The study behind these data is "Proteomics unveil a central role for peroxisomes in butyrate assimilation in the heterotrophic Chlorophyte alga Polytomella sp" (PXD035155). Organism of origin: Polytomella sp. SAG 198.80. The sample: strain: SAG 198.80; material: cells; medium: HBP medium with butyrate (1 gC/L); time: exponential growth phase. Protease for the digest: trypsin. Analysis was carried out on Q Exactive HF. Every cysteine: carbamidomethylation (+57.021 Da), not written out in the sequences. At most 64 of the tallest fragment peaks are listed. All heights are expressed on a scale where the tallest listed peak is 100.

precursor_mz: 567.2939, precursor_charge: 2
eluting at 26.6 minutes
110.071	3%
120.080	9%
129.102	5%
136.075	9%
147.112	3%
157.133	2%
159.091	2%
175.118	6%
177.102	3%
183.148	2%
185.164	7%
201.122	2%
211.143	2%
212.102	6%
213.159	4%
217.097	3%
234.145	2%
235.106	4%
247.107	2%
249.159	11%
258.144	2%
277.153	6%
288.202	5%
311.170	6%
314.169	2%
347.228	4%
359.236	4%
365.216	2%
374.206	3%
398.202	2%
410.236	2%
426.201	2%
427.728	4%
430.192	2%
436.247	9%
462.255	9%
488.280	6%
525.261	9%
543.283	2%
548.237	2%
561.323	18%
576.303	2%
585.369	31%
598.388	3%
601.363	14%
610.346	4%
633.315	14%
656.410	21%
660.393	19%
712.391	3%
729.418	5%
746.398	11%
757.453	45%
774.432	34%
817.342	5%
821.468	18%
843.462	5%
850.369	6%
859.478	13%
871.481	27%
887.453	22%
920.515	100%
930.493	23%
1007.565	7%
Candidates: {"FDPNVVDLSK": "very high, 99%"}
Modified residues: none
Calculated mass: 1132.5764 Da
Mass error: -2.8 ppm
Share of listed intensity explained: 26%
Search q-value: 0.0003
Order not shown by the fragments: F1-D2
Annotation: y7 at 774.432 | y8 at 871.481 | y6 at 660.393 | y5 at 561.323 | y8^2+ at 436.247 | F immonium at 120.080 | y4 at 462.255 | int PNV at 311.170 | y1-H2O at 129.102 | y3 at 347.228 | y8-NH3^2+ at 427.728 | a2 at 235.106 | y1 at 147.112 | int VVD at 314.169 | int PNVV at 410.236 | y2 at 234.145 | int DPNV at 426.201
Looks chimeric with: VLYTAPTLVR (2+, m/z 566.84): y1 at 175.118 | b2 at 213.159 | y5 at 585.369 | y6 at 656.410 | y7 at 757.453 | y8 at 920.515